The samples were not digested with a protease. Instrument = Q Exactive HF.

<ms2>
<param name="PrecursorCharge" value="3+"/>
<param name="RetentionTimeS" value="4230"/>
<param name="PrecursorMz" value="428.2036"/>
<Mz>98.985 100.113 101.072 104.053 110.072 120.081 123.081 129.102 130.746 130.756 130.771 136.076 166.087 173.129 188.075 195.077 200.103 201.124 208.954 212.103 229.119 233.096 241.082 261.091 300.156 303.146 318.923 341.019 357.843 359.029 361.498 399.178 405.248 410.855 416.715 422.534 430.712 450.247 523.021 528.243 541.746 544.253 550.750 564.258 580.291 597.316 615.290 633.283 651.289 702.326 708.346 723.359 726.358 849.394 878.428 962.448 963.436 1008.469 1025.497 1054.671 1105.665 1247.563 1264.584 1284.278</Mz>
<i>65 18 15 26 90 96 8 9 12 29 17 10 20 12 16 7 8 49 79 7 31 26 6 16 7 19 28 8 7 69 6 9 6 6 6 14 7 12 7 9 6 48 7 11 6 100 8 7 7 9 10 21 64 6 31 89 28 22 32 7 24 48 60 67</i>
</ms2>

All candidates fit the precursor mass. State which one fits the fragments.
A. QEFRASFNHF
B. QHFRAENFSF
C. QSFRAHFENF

A

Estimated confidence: high
What each peak is: 120.081 = Imm-F | 110.072 = Imm-H | 962.448 = b8-H2O | 544.253 = b4-NH3 | 1025.497 = y8 | 878.428 = y7 | 963.436 = b8-NH3 | 1008.469 = y8-NH3 | 166.087 = y1 | 303.146 = y2 | 101.072 = a1 | 564.258 = y4 | 702.326 = b6-NH3 | 399.178 = y3-H2O | 615.290 = b5-NH3 | 550.750 = b9-NH3++ | 633.283 = y5-H2O | 430.712 = y7-H2O++ | 651.289 = y5 | 849.394 = b7-NH3 | 241.082 = b2-NH3